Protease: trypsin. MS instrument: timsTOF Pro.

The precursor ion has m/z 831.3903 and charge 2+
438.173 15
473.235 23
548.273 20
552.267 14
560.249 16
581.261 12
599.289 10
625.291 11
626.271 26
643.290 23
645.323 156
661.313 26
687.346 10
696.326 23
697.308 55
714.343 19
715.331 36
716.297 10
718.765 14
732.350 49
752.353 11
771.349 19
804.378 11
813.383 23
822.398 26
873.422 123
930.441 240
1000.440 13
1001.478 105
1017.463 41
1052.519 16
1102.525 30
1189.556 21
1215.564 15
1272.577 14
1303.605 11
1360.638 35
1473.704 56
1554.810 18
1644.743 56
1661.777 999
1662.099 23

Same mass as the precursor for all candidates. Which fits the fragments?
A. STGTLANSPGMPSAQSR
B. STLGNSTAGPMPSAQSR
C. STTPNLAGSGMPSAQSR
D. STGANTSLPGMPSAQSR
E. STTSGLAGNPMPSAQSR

B, sequence STLGNSTAGPMPSAQSR. Matches (b and y ions) = 7 for A, 14 for B, 5 for C, 7 for D and 6 for E.

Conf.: 0.99
Peak labels:
y5 548.27
y6 645.32
y8 873.42
y9 930.44
y10 1001.48
y11 1102.53
y12 1189.56
y13 1303.61
y15 1473.70
b5 473.24
b7 661.31
b8 732.35
b11 1017.46
b14 1272.58
y13-18(2+) 643.29
b8-18 714.34
b8-17 715.33
b9-18 771.35
b11-17 1000.44
parent-18(2+) 822.40
parent 1661.78